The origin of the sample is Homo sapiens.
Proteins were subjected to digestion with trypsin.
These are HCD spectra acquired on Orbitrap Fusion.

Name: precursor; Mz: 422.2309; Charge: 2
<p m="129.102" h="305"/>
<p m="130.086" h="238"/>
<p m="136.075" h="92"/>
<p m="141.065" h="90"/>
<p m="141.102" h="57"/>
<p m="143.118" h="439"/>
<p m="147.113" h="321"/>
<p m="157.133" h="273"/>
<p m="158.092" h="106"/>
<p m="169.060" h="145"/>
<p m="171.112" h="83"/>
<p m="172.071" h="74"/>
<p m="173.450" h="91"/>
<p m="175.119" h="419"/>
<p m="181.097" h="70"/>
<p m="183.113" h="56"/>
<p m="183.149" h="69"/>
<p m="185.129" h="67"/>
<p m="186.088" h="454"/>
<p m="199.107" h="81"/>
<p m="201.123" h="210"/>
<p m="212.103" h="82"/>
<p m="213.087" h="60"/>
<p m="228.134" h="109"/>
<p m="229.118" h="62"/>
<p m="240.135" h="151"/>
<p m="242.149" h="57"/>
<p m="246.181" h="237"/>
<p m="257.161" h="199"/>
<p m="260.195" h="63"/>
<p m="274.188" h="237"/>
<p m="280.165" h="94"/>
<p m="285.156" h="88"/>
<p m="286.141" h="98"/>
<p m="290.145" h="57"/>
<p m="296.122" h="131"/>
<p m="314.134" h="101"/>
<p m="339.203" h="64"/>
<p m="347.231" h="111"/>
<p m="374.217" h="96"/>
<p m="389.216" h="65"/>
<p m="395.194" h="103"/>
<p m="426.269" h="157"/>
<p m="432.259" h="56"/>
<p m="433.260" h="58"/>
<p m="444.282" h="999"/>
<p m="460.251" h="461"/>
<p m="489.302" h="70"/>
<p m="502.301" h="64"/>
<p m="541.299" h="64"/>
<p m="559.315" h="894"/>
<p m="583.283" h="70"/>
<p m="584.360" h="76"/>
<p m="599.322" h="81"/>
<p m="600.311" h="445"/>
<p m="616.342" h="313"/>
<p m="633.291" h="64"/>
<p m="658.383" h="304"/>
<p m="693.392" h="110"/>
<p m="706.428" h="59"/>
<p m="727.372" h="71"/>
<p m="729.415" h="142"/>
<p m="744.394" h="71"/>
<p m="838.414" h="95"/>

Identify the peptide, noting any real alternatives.
GGGIDPTVK
Match probability: 99%

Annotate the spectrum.
147.113 [y1] | 246.181 [y2] | 347.231 [y3] | 444.282 [y4] | 559.315 [y5] | 729.415 [y7] | 172.071 [b3] | 285.156 [b4] | 129.102 [y1-H2O] | 130.086 [y1-NH3] | 426.269 [y4-H2O] | 541.299 [y5-H2O] | 257.161 [a4] | 228.134 [int GGI] | 286.141 [int GID] | 296.122 [int DPT-H2O] | 314.134 [int DPT]

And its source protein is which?
Gem-associated protein 5 (GEMIN5, Q8TEQ6), residues 274 to 282.

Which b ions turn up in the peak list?
b3 and b4.

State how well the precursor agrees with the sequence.
A theoretical m/z of 422.2322 puts the error at -3.0 ppm.